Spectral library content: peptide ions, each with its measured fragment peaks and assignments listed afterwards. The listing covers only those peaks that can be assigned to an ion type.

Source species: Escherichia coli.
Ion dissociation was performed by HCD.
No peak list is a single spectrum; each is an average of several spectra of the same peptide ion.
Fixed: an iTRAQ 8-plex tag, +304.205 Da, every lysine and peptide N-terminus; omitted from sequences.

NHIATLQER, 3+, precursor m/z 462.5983
110.072 100 imm(H)
175.119 15 y1
278.659 20 b2++
305.209 15 whole tag
419.253 61 b1
528.321 9 a2
539.286 7 b2-NH3
556.312 20 b2
646.354 10 y5
717.391 39 y6
830.475 7 y7
ID confidence: 0.99

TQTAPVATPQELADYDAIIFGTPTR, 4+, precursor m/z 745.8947
101.072 19 imm(Q)
136.077 55 imm(Y)
169.135 34 internal PV-CO
175.120 32 y1
197.130 27 internal PV
226.120 53 internal PQ
268.167 24 internal APV
279.099 18 internal DY
305.211 17 whole tag
318.185 13 internal IFG
355.163 56 internal PQE
356.198 27 y3-NH3
373.222 28 y3
406.260 18 b1
468.249 19 internal PQEL
474.270 16 y4
531.292 82 y5
534.320 21 b2
617.358 23 b3-H2O
635.367 30 b3
678.359 98 y6
688.396 16 b4-H2O
706.404 100 b4
791.447 61 y7
902.527 28 b6
904.528 16 y8
973.565 25 b7
975.571 15 y9
1056.600 13 b8-H2O
1074.616 34 b8
ID confidence: 0.99

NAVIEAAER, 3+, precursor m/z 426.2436
102.056 20 imm(E)
158.094 16 y1-NH3
175.120 67 y1
305.211 17 whole tag
419.255 100 b1
446.236 43 y4
462.298 35 a2
490.293 92 b2
575.281 40 y5
589.360 21 b3
688.370 35 y6
ID confidence: 0.99